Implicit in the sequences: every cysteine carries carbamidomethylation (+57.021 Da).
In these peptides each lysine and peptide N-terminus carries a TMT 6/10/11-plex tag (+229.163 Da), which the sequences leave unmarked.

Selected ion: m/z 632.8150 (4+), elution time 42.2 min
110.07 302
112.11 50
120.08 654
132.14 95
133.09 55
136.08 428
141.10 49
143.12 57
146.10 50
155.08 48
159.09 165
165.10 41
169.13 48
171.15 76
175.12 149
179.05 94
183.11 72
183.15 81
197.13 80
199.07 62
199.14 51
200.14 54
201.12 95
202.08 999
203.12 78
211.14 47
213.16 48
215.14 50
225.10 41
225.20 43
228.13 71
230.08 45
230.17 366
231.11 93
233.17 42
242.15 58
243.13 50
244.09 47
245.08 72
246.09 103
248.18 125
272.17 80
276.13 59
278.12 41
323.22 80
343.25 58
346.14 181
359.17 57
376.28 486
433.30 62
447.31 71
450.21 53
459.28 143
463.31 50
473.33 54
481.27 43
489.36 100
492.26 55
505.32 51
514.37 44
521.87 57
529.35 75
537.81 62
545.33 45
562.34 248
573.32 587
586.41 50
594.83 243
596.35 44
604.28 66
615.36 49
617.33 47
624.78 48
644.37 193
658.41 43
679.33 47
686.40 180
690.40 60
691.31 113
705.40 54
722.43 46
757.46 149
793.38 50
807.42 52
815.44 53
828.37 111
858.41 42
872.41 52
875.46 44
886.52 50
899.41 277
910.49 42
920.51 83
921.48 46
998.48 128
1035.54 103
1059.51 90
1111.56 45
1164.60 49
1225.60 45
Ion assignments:
y1	175.12
y4	604.28
y5	691.31
y5+++	231.11
y6	828.37
y7	899.41
y7++	450.21
y8	998.48
y9	1111.56
y10	1225.60
b3	459.28
b4	573.32
b5	686.40
b6	815.44
b8	1059.51
a4	545.33
int. LMN	359.17
imm. H	110.07
imm. Y	136.08
whole tag	230.17
Proposed peptide: TGANLEEDLMNLVAHSHYER
P(correct): 99%
Molecular formula: C105[13C]4H171N30[15N]O36S
Precursor mass error: -0.8 ppm
Cleavage: one end was not made by the enzyme
Order taken from the database: T1-A3, E7-D8, L9-M10, H17-E19

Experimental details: Species of origin: Chryseobacterium sp. P567. enzyme=trypsin. MS instrument: Orbitrap Exploris 480 | fragmentation: HCD.